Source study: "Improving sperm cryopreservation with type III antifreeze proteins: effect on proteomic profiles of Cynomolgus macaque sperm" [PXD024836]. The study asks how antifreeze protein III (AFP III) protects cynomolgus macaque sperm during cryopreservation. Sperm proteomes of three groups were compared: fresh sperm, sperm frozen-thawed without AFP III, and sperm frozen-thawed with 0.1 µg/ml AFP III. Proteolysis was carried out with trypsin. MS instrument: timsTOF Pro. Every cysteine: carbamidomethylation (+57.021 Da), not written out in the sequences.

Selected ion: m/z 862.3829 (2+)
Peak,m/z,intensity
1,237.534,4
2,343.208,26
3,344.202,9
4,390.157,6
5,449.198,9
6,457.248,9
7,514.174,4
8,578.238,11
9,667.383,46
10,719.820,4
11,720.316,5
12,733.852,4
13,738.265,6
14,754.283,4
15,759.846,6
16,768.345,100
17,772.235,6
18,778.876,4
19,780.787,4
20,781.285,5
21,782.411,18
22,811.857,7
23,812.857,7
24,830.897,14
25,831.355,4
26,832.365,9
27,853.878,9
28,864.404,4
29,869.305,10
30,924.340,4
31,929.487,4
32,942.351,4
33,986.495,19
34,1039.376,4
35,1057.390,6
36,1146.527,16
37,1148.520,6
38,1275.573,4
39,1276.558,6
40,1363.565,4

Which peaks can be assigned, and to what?
343.208: y(3) +PAR; 457.248: y(4) +N; 667.383: y(6) +PL; 782.411: y(7) +D; 929.487: y(8) +F; 986.495: y(9) +G; 1146.527: y(10) +C; 1275.573: y(11) +E; 719.820: y(12) 2+ +Y; 768.345: y(13) 2+ +P; 811.857: y(14) 2+ +S; 449.198: b(4); 578.238: b(5) +E; 738.265: b(6) +C; 942.351: b(8) +GF; 1057.390: b(9) +D; 759.846: y(13)-NH3 2+; 924.340: b(8)-H2O; 1039.376: b(9)-H2O; 1363.565: b(12)-H2O; 853.878: p-NH3 2+; 754.283: PYECGF internal; 720.316: y(12) 2+ isotope

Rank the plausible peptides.
* TSPYECGFDPLNPAR (very high)

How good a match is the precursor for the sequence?
Taking 862.3909 as the calculated m/z, the error equals -9.2 ppm.